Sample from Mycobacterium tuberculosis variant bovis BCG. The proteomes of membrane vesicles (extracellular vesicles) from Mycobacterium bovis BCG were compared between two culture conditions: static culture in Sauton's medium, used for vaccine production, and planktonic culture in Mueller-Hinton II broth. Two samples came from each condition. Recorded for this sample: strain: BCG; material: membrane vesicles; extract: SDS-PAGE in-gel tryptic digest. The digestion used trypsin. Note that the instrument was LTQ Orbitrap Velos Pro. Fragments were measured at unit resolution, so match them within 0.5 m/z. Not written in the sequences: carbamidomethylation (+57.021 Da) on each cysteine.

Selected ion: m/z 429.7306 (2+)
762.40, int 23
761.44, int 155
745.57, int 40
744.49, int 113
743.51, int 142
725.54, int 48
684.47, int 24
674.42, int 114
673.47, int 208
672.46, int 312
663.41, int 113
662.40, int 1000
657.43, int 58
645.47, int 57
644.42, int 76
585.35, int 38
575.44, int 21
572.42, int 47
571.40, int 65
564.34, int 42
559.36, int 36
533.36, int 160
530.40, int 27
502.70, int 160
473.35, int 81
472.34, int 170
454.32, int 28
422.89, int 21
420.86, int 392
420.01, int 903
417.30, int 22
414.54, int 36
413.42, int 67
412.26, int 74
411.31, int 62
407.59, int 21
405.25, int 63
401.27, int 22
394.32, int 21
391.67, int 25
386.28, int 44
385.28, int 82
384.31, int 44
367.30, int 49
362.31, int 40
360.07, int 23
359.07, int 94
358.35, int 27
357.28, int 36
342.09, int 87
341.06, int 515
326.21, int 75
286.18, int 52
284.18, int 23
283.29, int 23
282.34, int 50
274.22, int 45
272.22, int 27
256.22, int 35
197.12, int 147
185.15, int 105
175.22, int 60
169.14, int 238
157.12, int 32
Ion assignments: y1-H2O+ = 157.12 | a2+ = 169.14 | y1+ = 175.22 | b2+ = 197.12 | y2-H2O+ = 256.22 | y2+ = 274.22 | b3+ = 326.21 | y3+ = 405.25 | b4+ = 454.32 | y4+ = 533.36 | b5+ = 585.35 | y5-H2O+ = 644.42 | y5+ = 662.40 | y5+ 13C = 663.41 | b6+ = 684.47 | y6-H2O+ = 743.51 | y6+ = 761.44 | y6+ 13C = 762.40
Peptide call: PVEQMVR (prob. 99%)
Formula: C36H63N11O11S | Calculated mass: 857.4429 Da | Share of listed intensity explained: 35% | From protein: Probable acyl-CoA dehydrogenase FadE10 (fadE10, P9WQF7) | Location: 407-413 | Taxon: Mycobacterium tuberculosis | Peptide ends: one end was not made by the enzyme | Stretches of unproven order: none